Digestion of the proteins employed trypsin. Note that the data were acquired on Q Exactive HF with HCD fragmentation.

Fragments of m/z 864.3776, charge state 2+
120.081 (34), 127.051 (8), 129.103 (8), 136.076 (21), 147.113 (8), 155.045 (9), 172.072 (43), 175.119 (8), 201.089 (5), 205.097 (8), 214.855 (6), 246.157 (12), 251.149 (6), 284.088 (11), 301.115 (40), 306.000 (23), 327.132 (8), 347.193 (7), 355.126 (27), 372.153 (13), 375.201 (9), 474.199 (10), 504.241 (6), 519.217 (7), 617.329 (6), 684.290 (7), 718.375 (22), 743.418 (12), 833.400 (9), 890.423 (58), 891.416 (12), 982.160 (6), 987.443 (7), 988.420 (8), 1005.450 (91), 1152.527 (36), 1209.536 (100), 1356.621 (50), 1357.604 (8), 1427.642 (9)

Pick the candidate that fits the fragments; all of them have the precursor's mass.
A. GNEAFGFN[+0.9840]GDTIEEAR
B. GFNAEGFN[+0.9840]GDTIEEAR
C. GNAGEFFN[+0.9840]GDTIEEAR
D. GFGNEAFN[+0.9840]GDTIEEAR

Option A. Tally of matched b and y ions: 17 for A, 13 for B, 11 for C and 11 for D.

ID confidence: firm, 99%
Fragment assignments: {"120.081": "imm(F)", "155.045": "b2-NH3", "172.072": "b2", "175.119": "y1", "201.089": "EA internal", "205.097": "FG internal", "246.157": "y2", "284.088": "b3-NH3", "301.115": "b3", "355.126": "b4-NH3", "372.153": "b4", "375.201": "y3", "504.241": "y4", "519.217": "b5", "617.329": "y5", "718.375": "y6", "833.400": "y7", "890.423": "y8", "987.443": "y9-H2O", "988.420": "y9-NH3", "1005.450": "y9", "1152.527": "y10", "1209.536": "y11", "1356.621": "y12", "1427.642": "y13"}